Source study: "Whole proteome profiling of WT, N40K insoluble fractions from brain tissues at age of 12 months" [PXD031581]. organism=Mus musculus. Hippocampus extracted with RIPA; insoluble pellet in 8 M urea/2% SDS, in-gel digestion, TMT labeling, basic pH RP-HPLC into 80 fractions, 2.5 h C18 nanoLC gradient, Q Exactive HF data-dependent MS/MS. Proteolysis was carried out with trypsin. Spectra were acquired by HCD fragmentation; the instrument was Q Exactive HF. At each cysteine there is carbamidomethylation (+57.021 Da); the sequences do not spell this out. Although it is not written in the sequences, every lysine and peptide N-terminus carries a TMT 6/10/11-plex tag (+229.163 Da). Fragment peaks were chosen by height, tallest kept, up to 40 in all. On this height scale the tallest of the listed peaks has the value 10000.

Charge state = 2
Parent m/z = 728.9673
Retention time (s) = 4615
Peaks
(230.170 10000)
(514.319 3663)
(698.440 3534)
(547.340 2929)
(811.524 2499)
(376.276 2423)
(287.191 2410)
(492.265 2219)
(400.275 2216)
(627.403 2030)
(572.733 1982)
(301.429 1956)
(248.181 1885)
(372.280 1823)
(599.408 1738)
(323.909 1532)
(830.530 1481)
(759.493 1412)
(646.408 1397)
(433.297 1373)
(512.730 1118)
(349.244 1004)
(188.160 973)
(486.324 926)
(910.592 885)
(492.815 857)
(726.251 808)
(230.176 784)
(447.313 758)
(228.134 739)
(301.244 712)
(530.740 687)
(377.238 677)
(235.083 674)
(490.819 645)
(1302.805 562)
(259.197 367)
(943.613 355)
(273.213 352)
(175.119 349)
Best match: GINIALVNGK, 0.99
Formula: C60[13C]8H119N15[15N]2O17
Intensity explained: 68%
Bond coverage: 9 of 9
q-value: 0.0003
Protein: Protein FAM3C (Fam3c, Q91VU0)
Observed mass: 1455.920 Da
Peak identities: 228.134: int. IN, 230.170: tag ion, 259.197: a1+, 287.191: b1+, 372.280: a2+, 376.276: y1+, 400.275: b2+, 433.297: y2+, 486.324: a3+, 514.319: b3+, 547.340: y3+, 599.408: a4+, 627.403: b4+, 646.408: y4+, 698.440: b5+, 759.493: y5+, 811.524: b6+, 830.530: y6+, 910.592: b7+, 943.613: y7+